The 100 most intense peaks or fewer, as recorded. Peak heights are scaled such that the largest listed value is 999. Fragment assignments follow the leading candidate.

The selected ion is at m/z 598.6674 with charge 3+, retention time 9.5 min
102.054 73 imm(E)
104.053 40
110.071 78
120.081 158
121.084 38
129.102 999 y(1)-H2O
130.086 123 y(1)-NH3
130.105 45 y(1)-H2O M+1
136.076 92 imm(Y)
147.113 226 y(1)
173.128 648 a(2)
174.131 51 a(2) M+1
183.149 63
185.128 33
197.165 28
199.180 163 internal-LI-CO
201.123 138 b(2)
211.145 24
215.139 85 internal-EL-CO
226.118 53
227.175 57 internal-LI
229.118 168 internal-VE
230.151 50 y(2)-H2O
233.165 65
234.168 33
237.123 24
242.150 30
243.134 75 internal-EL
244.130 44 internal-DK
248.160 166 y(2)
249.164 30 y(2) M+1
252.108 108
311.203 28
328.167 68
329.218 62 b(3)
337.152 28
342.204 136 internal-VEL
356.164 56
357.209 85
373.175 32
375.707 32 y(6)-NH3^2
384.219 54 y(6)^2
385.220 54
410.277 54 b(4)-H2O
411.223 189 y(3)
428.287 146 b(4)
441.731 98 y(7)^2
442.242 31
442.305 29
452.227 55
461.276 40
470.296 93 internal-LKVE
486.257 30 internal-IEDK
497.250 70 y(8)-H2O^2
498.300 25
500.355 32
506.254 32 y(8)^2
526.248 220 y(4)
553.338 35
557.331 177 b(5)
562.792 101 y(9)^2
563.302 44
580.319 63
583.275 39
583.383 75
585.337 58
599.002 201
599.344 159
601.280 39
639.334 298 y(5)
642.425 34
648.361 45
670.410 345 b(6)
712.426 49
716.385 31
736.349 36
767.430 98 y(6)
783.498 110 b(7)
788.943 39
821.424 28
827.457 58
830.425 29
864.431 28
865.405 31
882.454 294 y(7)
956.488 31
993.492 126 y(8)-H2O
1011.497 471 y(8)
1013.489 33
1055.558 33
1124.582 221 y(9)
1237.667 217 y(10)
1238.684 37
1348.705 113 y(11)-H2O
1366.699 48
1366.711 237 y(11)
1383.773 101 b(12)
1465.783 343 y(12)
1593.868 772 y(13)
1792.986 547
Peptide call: SLKVELIEDKIDYTK, probability 99%
Molecular formula: C81H136N18O27
Calculated monoisotopic mass: 1792.9822 Da
Mass error: -1.0 ppm
Intensity explained: 73%
Precursor neutral mass: 1792.980 Da

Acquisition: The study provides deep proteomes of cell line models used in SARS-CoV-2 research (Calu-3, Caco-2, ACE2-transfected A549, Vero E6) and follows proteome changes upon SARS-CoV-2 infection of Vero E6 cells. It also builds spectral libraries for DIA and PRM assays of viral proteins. Experimental condition: material: cells. Proteins were digested with trypsin. The mass spectrometer was Orbitrap Fusion Lumos.